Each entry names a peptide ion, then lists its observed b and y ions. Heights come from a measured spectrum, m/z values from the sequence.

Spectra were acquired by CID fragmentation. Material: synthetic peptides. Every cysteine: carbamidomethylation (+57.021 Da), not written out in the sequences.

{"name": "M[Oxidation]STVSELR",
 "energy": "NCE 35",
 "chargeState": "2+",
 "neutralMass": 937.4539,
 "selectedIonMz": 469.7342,
 "ms2": {"175.12": [24, "y1"],"235.07": [58, "b2"],"252.64": [1, "y4++"],"288.20": [47, "y2"],"302.18": [2, "y5++"],"336.12": [25, "b3"],"352.70": [2, "y6++"],"396.22": [2, "y7++"],"417.25": [53, "y3"],"435.19": [22, "b4"],"504.28": [100, "y4"],"522.22": [5, "b5"],"603.35": [64, "y5"],"651.27": [6, "b6"],"704.39": [64, "y6"],"764.35": [4, "b7"],"791.43": [13, "y7"]}}

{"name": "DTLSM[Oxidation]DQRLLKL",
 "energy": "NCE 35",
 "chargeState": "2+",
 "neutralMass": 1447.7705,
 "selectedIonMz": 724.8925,
 "ms2": {"260.20": [12, "y2"],"373.28": [6, "y3"],"417.20": [9, "b4"],"482.21": [9, "b8++"],"486.36": [6, "y4"],"516.80": [6, "y8++"],"538.76": [12, "b9++"],"560.31": [15, "y9++"],"564.23": [6, "b5"],"595.30": [12, "b10++"],"616.86": [12, "y10++"],"642.47": [18, "y5"],"659.35": [100, "b11++"],"667.38": [62, "y11++"],"679.26": [32, "b6"],"770.52": [44, "y6"],"885.55": [6, "y7"],"963.42": [15, "b8"],"1032.59": [6, "y8"],"1076.50": [21, "b9"],"1119.62": [6, "y9"],"1189.59": [76, "b10"]}}

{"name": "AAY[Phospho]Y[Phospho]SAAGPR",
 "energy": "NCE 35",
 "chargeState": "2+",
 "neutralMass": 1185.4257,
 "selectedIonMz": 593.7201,
 "ms2": {"175.12": [5, "y1"],"272.17": [12, "y2"],"329.19": [80, "y3"],"386.11": [30, "b3"],"400.23": [39, "y4"],"401.17": [3, "y7++"],"471.27": [23, "y5"],"522.68": [100, "y8++"],"558.30": [88, "y6"],"629.14": [16, "b4"],"716.17": [18, "b5"],"787.21": [18, "b6"],"801.33": [43, "y7"],"858.25": [28, "b7"],"915.27": [9, "b8"],"1012.32": [4, "b9"],"1044.36": [38, "y8"]}}

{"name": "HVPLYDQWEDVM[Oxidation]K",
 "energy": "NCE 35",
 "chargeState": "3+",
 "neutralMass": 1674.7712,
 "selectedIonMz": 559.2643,
 "ms2": {"237.13": [8, "b2"],"294.15": [10, "y2"],"305.67": [24, "b5++"],"319.15": [1, "y5++"],"334.19": [20, "b3"],"363.18": [26, "b6++"],"393.22": [6, "y3"],"412.19": [47, "y6++"],"427.21": [22, "b7++"],"447.27": [40, "b4"],"476.22": [19, "y7++"],"508.24": [38, "y4"],"520.25": [74, "b8++"],"533.73": [24, "y8++"],"584.77": [27, "b9++"],"610.33": [51, "b5"],"615.26": [4, "y9++"],"637.29": [100, "y5"],"642.29": [6, "b10++"],"691.82": [21, "b11++"],"720.33": [7, "y11++"],"725.36": [23, "b6"],"765.34": [61, "b12++"],"823.37": [62, "y6"],"853.42": [54, "b7"],"951.42": [3, "y7"],"1039.50": [2, "b8"],"1066.45": [2, "y8"]}}

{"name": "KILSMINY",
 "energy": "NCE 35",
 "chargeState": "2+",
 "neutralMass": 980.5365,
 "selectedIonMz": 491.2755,
 "ms2": {"182.08": [35, "y1"],"242.19": [5, "b2"],"296.12": [67, "y2"],"343.72": [3, "b6++"],"355.27": [47, "b3"],"400.74": [13, "b7++"],"409.21": [31, "y3"],"442.30": [16, "b4"],"540.25": [13, "y4"],"573.34": [40, "b5"],"627.28": [43, "y5"],"686.43": [100, "b6"],"740.36": [9, "y6"],"800.47": [82, "b7"]}}

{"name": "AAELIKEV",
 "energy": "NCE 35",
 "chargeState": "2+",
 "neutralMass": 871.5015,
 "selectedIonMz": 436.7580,
 "ms2": {"143.08": [31, "b2"],"247.13": [21, "y2"],"272.12": [33, "b3"],"313.70": [3, "b6++"],"365.72": [38, "y6++"],"375.22": [79, "y3"],"378.22": [29, "b7++"],"385.21": [59, "b4"],"401.24": [6, "y7++"],"488.31": [85, "y4"],"498.29": [84, "b5"],"601.39": [58, "y5"],"626.39": [23, "b6"],"730.43": [72, "y6"],"755.43": [100, "b7"],"801.47": [4, "y7"]}}